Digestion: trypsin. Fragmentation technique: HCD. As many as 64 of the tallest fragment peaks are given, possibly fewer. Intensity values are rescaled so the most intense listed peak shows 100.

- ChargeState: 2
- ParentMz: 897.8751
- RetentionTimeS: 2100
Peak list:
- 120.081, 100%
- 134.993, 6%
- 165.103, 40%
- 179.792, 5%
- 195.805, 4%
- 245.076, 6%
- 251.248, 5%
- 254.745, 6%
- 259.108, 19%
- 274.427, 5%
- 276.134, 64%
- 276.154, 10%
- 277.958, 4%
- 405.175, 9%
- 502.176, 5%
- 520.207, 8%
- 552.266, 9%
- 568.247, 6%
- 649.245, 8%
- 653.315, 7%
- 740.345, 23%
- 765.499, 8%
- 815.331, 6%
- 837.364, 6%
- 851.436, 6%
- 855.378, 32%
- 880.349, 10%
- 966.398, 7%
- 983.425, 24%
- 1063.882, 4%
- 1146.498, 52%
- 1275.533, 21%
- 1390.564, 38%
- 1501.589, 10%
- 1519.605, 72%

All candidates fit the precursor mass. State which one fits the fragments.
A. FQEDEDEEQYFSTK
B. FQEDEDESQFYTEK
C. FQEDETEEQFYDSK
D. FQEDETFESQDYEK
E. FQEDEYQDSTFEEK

E - FQEDEYQDSTFEEK. The b and y ions that match come to 8 for A, 9 for B, 8 for C, 9 for D and 14 for E.

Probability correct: 99%
Peak labels: {"y2 +EK": 276.154, "y4 +FE": 552.266, "y5 +T": 653.315, "y6 +S": 740.345, "y7 +D": 855.378, "y8 +Q": 983.425, "y9 +Y": 1146.498, "y10 +E": 1275.533, "b2 +FQ": 276.134, "b3 +E": 405.175, "b4 +D": 520.207, "b5 +E": 649.245, "b11": 1390.564, "b12 +E": 1519.605, "y7-18": 837.364, "y8-17": 966.398, "y13-18(2+)": 815.331, "b2-17": 259.108, "b12-18": 1501.589, "internal ED": 245.076, "internal QEDE": 502.176, "imm(F)": 120.081}